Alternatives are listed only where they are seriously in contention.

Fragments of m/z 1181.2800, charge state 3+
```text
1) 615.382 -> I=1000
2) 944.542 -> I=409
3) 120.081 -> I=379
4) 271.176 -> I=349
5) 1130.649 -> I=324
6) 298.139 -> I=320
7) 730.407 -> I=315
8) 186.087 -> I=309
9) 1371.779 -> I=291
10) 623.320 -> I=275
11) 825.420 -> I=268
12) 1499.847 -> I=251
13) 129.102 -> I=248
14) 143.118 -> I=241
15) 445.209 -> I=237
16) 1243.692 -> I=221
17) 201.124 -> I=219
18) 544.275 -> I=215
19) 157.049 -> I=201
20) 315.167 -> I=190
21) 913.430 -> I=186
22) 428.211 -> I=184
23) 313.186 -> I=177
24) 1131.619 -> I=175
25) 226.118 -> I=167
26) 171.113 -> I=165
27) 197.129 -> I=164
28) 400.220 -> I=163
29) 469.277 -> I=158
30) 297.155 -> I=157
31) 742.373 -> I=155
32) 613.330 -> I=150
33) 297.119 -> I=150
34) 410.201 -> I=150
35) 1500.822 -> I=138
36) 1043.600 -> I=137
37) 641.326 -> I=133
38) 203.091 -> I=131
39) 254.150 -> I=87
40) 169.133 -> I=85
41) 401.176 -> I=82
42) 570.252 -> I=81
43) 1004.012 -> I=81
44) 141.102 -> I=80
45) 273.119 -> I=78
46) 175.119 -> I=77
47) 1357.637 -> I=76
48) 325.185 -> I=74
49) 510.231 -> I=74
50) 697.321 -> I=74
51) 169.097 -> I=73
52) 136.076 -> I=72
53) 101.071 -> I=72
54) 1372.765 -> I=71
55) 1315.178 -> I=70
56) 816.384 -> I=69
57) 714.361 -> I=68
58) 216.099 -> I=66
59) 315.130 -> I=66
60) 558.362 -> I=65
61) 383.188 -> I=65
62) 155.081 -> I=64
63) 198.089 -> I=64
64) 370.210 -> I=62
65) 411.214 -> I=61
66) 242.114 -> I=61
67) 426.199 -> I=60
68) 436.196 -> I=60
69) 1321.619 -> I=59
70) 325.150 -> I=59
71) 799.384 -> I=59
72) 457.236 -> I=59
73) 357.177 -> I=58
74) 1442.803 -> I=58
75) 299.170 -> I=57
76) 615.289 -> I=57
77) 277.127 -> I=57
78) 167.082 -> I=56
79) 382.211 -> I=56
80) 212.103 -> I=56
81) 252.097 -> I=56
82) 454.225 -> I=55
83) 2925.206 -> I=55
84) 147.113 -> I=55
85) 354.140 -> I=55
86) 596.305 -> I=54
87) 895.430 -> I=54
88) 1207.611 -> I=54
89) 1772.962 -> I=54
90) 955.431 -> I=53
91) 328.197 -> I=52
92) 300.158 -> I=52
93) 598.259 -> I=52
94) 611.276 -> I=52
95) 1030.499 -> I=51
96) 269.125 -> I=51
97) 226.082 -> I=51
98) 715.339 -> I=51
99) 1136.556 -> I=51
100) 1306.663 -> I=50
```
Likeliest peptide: GAGLEGGVTGNPAEFVVNTSNAGAGALSVTIDGPSKVK
Reliability: 0.90
Mods: none | Mass error: +3.4 ppm | Matched intensity: 67% | Species: Homo sapiens | Precursor neutral mass: 3540.818 Da
Identified fragments:
* 101.071 = a2
* 120.081 = Imm-F
* 129.102 = y1-H2O
* 141.102 = PA-CO internal
* 143.118 = GL-CO internal
* 147.113 = y1
* 155.081 = GP internal
* 169.097 = PA internal
* 171.113 = GL internal
* 186.087 = b3
* 198.089 = NT-H2O internal
* 201.124 = VT internal
* 212.103 = NP internal
* 216.099 = NT internal
* 242.114 = GPS internal
* 269.125 = GNP internal
* 271.176 = y5-NH3²⁺
* 273.119 = TGN internal
* 297.155 = VNT-H2O internal
* 298.139 = PAE internal
* 299.170 = b4
* 313.186 = VVN internal
* 315.167 = VNT internal
* 357.177 = GLEG internal
* 370.210 = GPSK internal
* 400.220 = a5
* 410.201 = b5-H2O
* 428.211 = b5
* 445.209 = PAEF internal
* 544.275 = PAEFV internal
* 558.362 = y5
* 613.330 = a8
* 615.382 = y6
* 623.320 = b8-H2O
* 641.326 = b8
* 730.407 = y7
* 742.373 = b9
* 799.384 = b10
* 895.430 = b11-H2O
* 913.430 = b11
* 944.542 = y9
* 1043.600 = y10
* 1130.649 = y11
* 1306.663 = y27-NH3²⁺
* 1315.178 = y27²⁺
* 1357.637 = b15
* 1371.779 = y14
* 1442.803 = y15
* 1499.847 = y16

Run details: The sample is from Homo sapiens. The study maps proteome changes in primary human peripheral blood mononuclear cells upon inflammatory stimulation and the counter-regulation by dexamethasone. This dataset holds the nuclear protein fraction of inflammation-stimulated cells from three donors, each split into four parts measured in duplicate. The sample: material: peripheral blood mononuclear cells; treatment: inflammatory stimulation; extract: nuclear proteins; method: Q Exactive LC-MS/MS. Ion dissociation was performed by HCD.